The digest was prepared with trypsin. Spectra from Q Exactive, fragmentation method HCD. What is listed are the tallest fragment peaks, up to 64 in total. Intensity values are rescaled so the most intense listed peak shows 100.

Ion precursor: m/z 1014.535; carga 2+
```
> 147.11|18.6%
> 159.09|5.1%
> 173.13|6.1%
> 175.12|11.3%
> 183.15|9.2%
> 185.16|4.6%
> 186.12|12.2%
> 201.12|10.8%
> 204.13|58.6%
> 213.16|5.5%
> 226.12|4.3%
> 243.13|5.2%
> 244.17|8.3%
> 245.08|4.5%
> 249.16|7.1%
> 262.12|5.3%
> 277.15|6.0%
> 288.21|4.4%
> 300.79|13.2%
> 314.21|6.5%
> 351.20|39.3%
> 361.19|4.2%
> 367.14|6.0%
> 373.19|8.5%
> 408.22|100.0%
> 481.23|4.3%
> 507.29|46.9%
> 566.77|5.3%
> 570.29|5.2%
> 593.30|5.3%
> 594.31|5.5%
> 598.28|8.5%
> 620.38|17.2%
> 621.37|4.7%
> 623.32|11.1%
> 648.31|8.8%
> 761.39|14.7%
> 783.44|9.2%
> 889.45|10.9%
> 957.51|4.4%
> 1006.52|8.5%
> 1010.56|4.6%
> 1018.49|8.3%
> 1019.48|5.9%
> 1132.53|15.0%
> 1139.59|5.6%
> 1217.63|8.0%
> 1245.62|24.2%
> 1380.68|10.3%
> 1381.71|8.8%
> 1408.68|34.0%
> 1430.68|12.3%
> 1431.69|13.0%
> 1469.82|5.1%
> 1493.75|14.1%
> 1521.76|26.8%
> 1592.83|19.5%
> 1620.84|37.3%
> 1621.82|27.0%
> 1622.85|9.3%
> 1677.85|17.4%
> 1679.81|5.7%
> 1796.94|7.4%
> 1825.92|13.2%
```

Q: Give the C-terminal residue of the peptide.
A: Lysine (K)

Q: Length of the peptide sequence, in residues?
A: 17 residues long.

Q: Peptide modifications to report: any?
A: No modifications to list.

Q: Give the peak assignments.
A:
m/z 147.11: y1 +K
m/z 204.13: y2 +G
m/z 351.20: y3 +F
m/z 408.22: y4 +G
m/z 507.29: y5 +V
m/z 620.38: y6 +L
m/z 783.44: y7 +Y
m/z 1010.56: y9 +NL
m/z 1139.59: y10 +E
m/z 373.19: b3 +DRT
m/z 648.31: b5 +FQ
m/z 761.39: b6 +L
m/z 889.45: b7 +Q
m/z 1018.49: b8 +E
m/z 1132.53: b9 +N
m/z 566.77: b9++
m/z 1245.62: b10 +L
m/z 623.32: b10++
m/z 1408.68: b11 +Y
m/z 1521.76: b12 +L
m/z 1620.84: b13 +V
m/z 1677.85: b14 +G
m/z 186.12: y2-H2O
m/z 1217.63: a10
m/z 1380.68: a11
m/z 185.16: int(LV-CO)
m/z 213.16: int(LV)
m/z 249.16: int(LY-CO)
m/z 262.12: int(GFG)
m/z 277.15: int(LY)
m/z 361.19: int(VGFG)

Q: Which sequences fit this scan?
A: DRTFQLQENLYLVGFGK (0.99)

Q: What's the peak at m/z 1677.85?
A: m/z 1677.85 represents b14, namely the first 14 residues (DRTFQLQENLYLVG), charge 1+.